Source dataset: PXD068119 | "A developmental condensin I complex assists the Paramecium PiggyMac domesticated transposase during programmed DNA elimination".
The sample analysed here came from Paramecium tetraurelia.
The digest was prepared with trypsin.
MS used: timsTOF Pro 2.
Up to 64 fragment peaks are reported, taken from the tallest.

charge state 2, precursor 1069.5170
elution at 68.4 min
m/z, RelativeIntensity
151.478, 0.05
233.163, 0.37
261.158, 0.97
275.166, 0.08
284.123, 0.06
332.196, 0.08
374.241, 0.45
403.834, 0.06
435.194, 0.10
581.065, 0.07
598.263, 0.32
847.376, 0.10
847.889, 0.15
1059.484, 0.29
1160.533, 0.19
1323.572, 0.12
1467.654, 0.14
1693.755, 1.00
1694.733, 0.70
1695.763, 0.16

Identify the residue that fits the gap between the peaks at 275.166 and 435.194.
Spacing 160.028 -> cysteine (C) with carbamidomethylation, residue mass 160.031.

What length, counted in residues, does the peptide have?
Peptide length = 19 residues.

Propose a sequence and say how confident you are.
LFIAPEGSYTGQYIYC(+57.02)GAK
Confidence: 99%

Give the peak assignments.
1693.755 = y(15) | 261.158 = b(2) | 374.241 = b(3) | 233.163 = a(2) | 598.263 = y(5) | 1059.484 = y(9) | 1160.533 = y(10) | 1467.654 = y(13) | 435.194 = y(4) | 847.376 = y(15)^2+ | 275.166 = y(3) | 332.196 = internal-FIA | 284.123 = internal-PEG

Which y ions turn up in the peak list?
y3, y4, y5, y9, y10, y13 and y15.